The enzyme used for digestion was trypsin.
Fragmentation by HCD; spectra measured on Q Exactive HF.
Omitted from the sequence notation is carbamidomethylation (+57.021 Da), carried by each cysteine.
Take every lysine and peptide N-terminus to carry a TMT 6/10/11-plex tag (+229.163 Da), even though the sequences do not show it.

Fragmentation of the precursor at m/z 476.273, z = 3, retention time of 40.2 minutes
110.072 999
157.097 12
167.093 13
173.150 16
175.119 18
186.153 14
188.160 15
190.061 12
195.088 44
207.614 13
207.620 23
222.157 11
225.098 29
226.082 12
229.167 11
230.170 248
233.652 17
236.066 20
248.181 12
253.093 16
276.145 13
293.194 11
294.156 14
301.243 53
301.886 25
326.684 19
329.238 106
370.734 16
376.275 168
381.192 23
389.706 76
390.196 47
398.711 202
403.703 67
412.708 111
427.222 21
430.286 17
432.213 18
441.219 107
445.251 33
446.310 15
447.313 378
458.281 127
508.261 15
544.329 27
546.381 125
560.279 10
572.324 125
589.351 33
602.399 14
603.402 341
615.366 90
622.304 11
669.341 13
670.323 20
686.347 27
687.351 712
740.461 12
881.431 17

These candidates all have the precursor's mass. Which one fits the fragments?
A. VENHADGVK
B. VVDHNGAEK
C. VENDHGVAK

It is C, VENDHGVAK.

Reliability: 99%
Marked peaks:
mz,ion
110.07,imm(H)
157.10,int GV
167.09,int HG-CO
195.09,int HG
225.10,int DH-CO
230.17,whole tag
253.09,int DH
294.16,int HGV
301.24,a1+
329.24,b1+
370.73,y5++
376.28,y1+
403.70,b5-H2O++
412.71,b5++
430.29,a2+
432.21,b6-H2O++
441.22,b6++
447.31,y2+
458.28,b2+
544.33,a3+
546.38,y3+
572.32,b3+
603.40,y4+
669.34,b4-H2O+
670.32,b4-NH3+
687.35,b4+
740.46,y5+
881.43,b6+